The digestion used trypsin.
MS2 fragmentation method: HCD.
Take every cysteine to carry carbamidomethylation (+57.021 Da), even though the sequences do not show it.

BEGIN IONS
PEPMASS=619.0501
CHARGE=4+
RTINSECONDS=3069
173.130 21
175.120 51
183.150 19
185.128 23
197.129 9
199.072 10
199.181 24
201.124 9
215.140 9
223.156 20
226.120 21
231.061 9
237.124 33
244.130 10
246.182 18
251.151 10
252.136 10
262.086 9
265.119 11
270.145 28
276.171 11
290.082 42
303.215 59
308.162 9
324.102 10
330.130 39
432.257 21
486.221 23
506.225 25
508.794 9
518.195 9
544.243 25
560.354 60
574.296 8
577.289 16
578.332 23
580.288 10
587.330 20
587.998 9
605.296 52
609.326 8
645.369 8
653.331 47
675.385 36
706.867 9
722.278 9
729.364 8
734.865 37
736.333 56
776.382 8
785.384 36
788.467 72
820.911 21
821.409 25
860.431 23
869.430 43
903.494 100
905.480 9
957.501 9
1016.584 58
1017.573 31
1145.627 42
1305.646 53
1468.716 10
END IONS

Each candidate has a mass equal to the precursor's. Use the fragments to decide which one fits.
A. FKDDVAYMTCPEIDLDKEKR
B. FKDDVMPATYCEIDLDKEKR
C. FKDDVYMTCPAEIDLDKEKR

Candidate B. How many b and y ions does each candidate match? 13 for A, 21 for B and 13 for C.

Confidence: 99%
What each peak is: 175.120: y1, 231.061: internal DD, 237.124: internal TY-CO, 244.130: internal KD, 252.136: internal PAT-H2O, 262.086: internal CE-CO, 265.119: internal TY, 270.145: internal PAT, 276.171: b2, 290.082: internal CE, 303.215: y2, 324.102: internal YC, 330.130: internal DDV, 432.257: y3, 506.225: b4, 508.794: y8 2+, 518.195: internal CEID, 560.354: y4, 605.296: b5, 653.331: y10 2+, 675.385: y5, 734.865: y11 2+, 736.333: b6, 776.382: y12-H2O 2+, 785.384: y12 2+, 788.467: y6, 820.911: y13 2+, 821.409: y13 2+ isotope, 860.431: y14-H2O 2+, 869.430: y14 2+, 903.494: y7, 1016.584: y8, 1145.627: y9, 1305.646: y10, 1468.716: y11